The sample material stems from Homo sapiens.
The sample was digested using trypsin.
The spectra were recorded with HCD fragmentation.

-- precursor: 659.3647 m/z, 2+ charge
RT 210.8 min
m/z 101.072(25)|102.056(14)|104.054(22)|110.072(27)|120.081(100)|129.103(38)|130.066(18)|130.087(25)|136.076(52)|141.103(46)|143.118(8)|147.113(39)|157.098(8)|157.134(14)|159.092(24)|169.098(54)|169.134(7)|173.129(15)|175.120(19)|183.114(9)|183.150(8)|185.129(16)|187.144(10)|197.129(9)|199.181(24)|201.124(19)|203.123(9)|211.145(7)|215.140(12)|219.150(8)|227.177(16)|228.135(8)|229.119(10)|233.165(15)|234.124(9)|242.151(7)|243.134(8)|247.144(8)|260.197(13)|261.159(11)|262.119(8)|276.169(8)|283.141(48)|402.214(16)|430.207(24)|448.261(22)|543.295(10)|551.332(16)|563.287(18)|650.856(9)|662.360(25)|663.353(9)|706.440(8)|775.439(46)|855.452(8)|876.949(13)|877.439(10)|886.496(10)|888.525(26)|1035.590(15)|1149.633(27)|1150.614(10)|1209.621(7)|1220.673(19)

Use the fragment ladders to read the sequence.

The 2+ precursor at m/z 659.3647 corresponds to a neutral mass of 1316.715 Da.

y series read C-terminus first; origin at water plus a proton (19.018):
y1 147.113: +128.095 = K
y2 260.197: +113.084 = L/I
y4 448.261: +188.064 = perhaps G + M, or S + T (order unknown)
y5 563.287: +115.026 = D
y6 662.360: +99.073 = V
y7 775.439: +113.079 = L/I
y8 888.525: +113.086 = L/I
y9 1035.590: +147.065 = F
y10 1149.633: +114.043 = N
y11 1220.673: +71.040 = A
Taking the last y ion from MH+ leaves 97.05 = P

Beginning at a proton (1.007), read the b ions from the N-terminus:
b2 169.098: +168.091 = perhaps A + P (order unknown)
b3 283.141: +114.043 = N
b4 430.207: +147.066 = F
b5 543.295: +113.088 = L/I

What the steps support is PANFLLVD<188.064>LK; they leave the rest open. L = Leu or Ile.

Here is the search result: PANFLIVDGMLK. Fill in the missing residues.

Gap 188.064 -> GM (188.062)
Whole peptide: calculated 1316.716 Da, measured 1316.715.

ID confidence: probable
Peaks accounted for: 120.08 F immonium, 169.10 b2, 283.14 b3, 775.44 y7, 141.10 a2, 147.11 y1, 129.10 y1-H2O, 1149.63 y10, 888.53 y8, 662.36 y6, 130.09 y1-NH3, 430.21 b4, 199.18 int. LI-CO, 448.26 y4, 104.05 M immonium, 1220.67 y11, 563.29 y5, 402.21 a4, 227.18 int. LI, 1035.59 y9, 233.17 int. FL-CO, 260.20 y2, 261.16 int. FL, 543.30 b5, 234.12 int. NF-CO, 650.86 prec-NH3++, 262.12 int. NF